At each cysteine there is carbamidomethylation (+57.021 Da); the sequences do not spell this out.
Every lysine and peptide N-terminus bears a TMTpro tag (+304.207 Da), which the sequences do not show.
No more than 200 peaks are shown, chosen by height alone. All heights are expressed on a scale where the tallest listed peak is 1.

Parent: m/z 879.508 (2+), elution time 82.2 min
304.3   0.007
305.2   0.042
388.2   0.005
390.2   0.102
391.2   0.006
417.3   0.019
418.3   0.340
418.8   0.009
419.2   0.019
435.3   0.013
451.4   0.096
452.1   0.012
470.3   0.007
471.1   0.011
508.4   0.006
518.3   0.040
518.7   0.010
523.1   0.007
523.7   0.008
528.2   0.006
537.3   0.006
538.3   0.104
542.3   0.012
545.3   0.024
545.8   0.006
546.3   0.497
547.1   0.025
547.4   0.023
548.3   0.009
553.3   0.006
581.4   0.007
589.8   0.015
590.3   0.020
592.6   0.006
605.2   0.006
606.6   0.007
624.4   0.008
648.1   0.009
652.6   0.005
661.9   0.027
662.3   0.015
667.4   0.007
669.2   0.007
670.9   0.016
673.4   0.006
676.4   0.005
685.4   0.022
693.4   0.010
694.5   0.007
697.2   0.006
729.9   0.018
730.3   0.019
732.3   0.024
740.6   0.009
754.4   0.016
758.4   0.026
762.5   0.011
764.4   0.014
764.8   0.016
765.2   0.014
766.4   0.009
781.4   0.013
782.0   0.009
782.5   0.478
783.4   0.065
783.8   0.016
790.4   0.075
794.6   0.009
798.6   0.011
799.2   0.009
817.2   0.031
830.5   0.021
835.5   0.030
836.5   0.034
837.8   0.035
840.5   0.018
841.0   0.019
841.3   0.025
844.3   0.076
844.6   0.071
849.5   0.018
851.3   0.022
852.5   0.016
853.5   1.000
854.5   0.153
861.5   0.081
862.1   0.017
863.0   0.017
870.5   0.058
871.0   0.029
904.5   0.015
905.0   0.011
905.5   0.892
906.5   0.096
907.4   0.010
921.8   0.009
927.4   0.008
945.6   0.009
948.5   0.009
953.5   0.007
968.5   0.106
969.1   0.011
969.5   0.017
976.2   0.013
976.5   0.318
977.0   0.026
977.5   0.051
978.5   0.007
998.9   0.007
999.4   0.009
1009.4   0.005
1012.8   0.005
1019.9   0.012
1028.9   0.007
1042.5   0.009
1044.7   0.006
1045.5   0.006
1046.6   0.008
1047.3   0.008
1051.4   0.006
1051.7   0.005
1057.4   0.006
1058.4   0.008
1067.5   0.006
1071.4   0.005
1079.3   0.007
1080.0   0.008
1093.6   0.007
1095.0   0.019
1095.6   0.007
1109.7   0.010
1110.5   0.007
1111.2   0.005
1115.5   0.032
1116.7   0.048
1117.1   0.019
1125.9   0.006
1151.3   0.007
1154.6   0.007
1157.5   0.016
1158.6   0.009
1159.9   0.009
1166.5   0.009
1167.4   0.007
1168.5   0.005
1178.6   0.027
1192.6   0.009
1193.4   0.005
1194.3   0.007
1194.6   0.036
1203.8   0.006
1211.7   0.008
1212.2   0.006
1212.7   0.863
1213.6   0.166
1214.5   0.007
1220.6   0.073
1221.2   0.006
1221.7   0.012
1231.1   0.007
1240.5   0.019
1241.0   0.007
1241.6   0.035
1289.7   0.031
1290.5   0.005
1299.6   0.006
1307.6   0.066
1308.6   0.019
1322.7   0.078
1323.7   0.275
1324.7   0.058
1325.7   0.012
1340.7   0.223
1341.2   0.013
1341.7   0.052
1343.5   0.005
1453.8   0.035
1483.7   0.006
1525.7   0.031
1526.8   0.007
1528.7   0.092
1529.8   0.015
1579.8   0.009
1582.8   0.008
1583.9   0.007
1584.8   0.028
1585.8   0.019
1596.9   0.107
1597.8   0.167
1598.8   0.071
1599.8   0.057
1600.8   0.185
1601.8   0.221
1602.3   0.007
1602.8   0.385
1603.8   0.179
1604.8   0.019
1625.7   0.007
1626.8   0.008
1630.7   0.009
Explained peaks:
mz,ion
451.4,y1
538.3,y2
685.4,y3
782.5,y4
853.5,y5
968.5,y6
1115.5,y7
1212.7,y8
1340.7,y9
418.3,b1
546.3,b2
790.4,b4
905.5,b5
976.5,b6
1220.6,b8
1307.6,b9
835.5,y5-H2O
836.5,y5-NH3
1194.6,y8-H2O
1322.7,y9-H2O
1323.7,y9-NH3
661.9,y9-H2O 2+
1289.7,b9-H2O
390.2,a1
518.3,a2
870.5,p-H2O 2+
783.4,y4 iso1
854.5,y5 iso1
906.5,b5 iso1
1213.6,y8 iso1
1290.5,b9-H2O iso1
1308.6,b9 iso1
1324.7,y9-NH3 iso1
Best candidate: IQPFDAPFSK
Confidence: high, 99%
Mods: only the fixed ones
Molecular formula: C71[13C]14H130N14[15N]4O21
Bonds covered: 9 of 9
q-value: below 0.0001
Source protein: Putative secreted protease (KY5_3060c, A0A291Q939)
Position in protein: 721-730
Species: Streptomyces formicae
Observed mass: 1757.001 Da

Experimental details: The origin of the sample is Streptomyces formicae. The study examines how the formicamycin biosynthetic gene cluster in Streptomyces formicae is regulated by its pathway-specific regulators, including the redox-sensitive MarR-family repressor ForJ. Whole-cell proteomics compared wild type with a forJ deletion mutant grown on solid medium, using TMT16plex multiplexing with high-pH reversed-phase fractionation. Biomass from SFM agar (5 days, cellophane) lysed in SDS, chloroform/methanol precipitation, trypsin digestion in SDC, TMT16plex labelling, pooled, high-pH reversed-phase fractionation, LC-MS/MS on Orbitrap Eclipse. Sample conditions: material: whole-cell biomass; medium: SFM agar; time: 5 days growth. Digestion enzyme: trypsin. Spectra were recorded on Orbitrap Eclipse using CID fragmentation. The fragment scans are low resolution (about ±0.5 m/z).